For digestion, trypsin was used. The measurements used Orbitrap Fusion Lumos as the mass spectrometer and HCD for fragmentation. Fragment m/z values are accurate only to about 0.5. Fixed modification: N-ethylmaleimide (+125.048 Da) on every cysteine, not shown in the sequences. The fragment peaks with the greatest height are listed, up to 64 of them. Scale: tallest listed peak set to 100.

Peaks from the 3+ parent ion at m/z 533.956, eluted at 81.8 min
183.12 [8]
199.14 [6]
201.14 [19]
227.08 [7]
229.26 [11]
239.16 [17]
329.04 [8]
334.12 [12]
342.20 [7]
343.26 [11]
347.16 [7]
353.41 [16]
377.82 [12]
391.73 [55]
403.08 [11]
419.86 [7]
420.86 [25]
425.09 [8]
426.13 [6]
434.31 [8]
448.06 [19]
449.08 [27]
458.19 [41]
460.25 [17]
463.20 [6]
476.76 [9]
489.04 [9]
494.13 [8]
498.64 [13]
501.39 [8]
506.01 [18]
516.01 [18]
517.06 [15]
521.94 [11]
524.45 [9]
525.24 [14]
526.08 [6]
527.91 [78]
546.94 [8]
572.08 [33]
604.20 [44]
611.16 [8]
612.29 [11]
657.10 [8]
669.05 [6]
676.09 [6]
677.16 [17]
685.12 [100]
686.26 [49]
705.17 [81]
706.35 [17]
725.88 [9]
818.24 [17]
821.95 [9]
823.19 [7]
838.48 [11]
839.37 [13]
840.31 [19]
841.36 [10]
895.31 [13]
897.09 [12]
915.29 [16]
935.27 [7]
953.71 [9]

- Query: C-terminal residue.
  Residue: lysine (K).

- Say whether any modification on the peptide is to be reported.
  No, none.

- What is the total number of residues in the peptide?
  It contains 14 residues.

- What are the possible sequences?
  THWFLPLTGVTAEK [almost certain, 99%]

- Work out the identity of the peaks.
  - 685.12: b(5)
- 705.17: y(7)
- 527.91: parent-H2O^3
- 391.73: b(6)^2
- 686.26: b(5)+i
- 604.20: y(6)
- 458.19: y(9)^2
- 572.08: b(4)
- 448.06: y(4)
- 818.24: y(8)
- 706.35: y(7)+i
- 915.29: y(9)
- 895.31: b(7)
- 498.64: b(8)^2
- 343.26: b(5)^2
- 329.04: y(3)-H2O
- 425.09: b(3)
- 347.16: y(3)

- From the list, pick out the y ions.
  y3, y4, y6, y7, y8 and y9.

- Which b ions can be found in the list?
  b3, b4, b5, b6, b7 and b8.

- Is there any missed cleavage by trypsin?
  No.